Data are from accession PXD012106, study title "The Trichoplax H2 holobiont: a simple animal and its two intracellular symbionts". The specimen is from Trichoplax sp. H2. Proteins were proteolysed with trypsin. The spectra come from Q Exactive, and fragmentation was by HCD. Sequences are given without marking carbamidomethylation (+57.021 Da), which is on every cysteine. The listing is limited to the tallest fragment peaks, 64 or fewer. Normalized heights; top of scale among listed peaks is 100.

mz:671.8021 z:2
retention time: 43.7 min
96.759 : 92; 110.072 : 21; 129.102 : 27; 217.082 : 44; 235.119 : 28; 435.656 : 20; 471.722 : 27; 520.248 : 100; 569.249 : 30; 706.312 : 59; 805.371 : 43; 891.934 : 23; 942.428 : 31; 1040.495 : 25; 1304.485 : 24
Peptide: SESPHVHCSFR
Estimated probability: 0.99
Other possibilities: nothing close
Mods: only the fixed ones
Calculated monoisotopic mass: 1341.5884 Da
Error: +0.9 ppm
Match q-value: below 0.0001
Observed mass: 1341.590 Da
Order not fixed by the main ion series: S1-E2, C8-R11
Matched peaks:
110.072	H immonium
217.082	b2
235.119	int(PH)
471.722	y7++
520.248	y8++
569.249	y4
706.312	y5
805.371	y6
942.428	y7